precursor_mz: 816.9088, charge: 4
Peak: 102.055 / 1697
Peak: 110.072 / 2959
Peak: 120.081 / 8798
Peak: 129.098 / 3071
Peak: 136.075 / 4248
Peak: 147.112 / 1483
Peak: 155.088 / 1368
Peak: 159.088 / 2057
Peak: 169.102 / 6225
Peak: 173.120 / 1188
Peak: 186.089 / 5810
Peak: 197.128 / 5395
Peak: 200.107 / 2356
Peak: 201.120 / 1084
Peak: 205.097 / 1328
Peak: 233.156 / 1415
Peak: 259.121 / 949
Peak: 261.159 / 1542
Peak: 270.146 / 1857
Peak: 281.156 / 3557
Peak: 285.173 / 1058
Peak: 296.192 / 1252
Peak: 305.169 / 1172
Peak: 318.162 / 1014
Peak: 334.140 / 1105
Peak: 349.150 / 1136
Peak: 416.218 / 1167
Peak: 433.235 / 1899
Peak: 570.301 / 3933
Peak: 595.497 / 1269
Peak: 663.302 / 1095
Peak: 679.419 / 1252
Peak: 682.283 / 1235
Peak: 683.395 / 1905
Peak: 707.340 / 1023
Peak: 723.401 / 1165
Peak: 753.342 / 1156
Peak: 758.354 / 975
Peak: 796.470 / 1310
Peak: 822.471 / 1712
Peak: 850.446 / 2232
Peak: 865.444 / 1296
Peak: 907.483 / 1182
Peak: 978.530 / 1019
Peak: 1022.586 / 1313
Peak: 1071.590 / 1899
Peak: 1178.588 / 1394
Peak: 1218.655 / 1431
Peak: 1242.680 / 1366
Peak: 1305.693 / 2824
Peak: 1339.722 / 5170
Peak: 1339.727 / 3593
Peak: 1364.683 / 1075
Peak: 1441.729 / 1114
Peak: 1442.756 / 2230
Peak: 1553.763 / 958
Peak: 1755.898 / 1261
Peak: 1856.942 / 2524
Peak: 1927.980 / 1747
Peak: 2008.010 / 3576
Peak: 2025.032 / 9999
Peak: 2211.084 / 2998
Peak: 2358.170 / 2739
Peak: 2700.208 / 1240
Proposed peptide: ANYSTGSILFGEPATNAQHSFFQLIHQGTK
P(correct): 0.50
Not ruled out: ANYSTGSILFGEPATNAQHSFFQLLHQGTK, 0.50
I/L variants: identical fragment masses.
Precursor neutral mass: 3263.606 Da
Annotated peaks, assuming the first:
  147.112 y1
  433.235 y4
  570.301 y5
  683.395 y6
  796.470 y7
  1071.590 y9
  1218.655 y10
  1305.693 y11
  1442.756 y12
  1755.898 y15
  1856.942 y16
  1927.980 y17
  2025.032 y18
  2211.084 y20
  2358.170 y21
  1364.683 y25(2+)
  186.089 b2
  349.150 b3
  416.218 y4-17
  1553.763 y13-17
  2008.010 y18-17
  205.097 internal-FG
  261.159 internal-LF
  270.146 internal-PAT
  334.140 internal-FGE
  102.055 imm E
  110.072 imm H
  120.081 imm F
  136.075 imm Y

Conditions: Digestion of the proteins employed trypsin.